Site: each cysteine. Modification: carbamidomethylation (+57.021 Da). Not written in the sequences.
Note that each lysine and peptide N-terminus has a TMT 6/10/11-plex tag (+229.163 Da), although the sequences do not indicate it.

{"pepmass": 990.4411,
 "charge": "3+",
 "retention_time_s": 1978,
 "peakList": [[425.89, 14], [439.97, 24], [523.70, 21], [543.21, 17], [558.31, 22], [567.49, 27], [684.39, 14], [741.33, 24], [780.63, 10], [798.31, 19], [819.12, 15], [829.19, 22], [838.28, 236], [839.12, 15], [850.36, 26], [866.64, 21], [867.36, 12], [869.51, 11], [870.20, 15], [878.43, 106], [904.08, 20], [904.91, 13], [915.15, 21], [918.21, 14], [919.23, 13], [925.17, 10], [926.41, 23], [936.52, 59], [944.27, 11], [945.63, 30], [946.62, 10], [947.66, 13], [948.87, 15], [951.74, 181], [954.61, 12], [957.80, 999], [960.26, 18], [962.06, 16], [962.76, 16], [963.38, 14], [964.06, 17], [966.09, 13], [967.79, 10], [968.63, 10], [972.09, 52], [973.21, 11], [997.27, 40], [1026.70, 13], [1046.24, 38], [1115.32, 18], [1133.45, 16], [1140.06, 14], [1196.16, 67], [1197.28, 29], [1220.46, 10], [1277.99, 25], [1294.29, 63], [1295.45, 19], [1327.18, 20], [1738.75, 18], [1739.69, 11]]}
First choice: AAAAGLGHPASPGGSEDGPPGS(+79.97)EEEDAAR
ID confidence: probable, 90%
Modified residues: phosphorylation on S22; Elemental formula: C116[13C]4H187N35[15N]O50P; Precursor error: -0.8 ppm; Measured neutral mass: 2968.301 Da
Peak assignments:
b8++: 439.97
b10++: 523.70
b11++: 567.49
b7: 741.33
b17-H2O++: 829.19
b17++: 838.28
a8: 850.36
b8: 878.43
b19++: 915.15
precursor-H3PO4+++: 957.80
y21-H3PO4++: 997.27
b26-H3PO4++: 1277.99
y12: 1294.29
y12 isotope: 1295.45
b26++: 1327.18

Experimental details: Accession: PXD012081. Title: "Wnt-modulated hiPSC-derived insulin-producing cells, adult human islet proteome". Sample species: Homo sapiens. The sample: run type: fraction series; material: hiPSC-derived pancreatic endocrine cells and adult pancreatic islets (mixed in TMT pool); extract: basic pH reversed-phase peptide fraction. Digestion was done with trypsin. Note that the data were acquired on Orbitrap Fusion with CID fragmentation. Fragment tolerance: 0.5 m/z.